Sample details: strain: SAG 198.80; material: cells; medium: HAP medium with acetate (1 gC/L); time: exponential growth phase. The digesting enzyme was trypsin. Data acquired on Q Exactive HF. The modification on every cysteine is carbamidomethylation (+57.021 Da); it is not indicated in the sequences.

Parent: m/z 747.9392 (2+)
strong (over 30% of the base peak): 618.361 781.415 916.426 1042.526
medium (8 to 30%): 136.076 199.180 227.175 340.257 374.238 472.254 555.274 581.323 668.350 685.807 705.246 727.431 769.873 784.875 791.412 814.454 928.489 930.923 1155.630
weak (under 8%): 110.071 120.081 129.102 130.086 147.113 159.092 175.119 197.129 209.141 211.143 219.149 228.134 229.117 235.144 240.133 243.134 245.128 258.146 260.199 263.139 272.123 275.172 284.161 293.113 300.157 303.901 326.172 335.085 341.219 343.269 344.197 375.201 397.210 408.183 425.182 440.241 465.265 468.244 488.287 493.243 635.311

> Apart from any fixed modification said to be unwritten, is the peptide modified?
No reportable modification.

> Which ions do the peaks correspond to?
147.113 -> y1; 275.172 -> y2; 374.238 -> y3; 618.361 -> y5; 781.415 -> y6; 928.489 -> y7; 1042.526 -> y8; 1155.630 -> y9; 227.175 -> b2; 340.257 -> b3; 129.102 -> y1-H2O; 130.086 -> y1-NH3; 258.146 -> y2-NH3; 199.180 -> a2; 228.134 -> LN internal; 245.128 -> PF internal; 341.219 -> LLN internal; 344.197 -> PFV internal; 375.201 -> LNF internal; 425.182 -> NFY internal; 472.254 -> PFVQ internal; 488.287 -> LLNF internal; 120.081 -> imm. F; 136.076 -> imm. Y

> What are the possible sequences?
LLLLNFYPFVQK
Probability correct: 0.99

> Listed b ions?
b2 and b3.

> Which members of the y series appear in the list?
y1, y2, y3, y5, y6, y7, y8 and y9.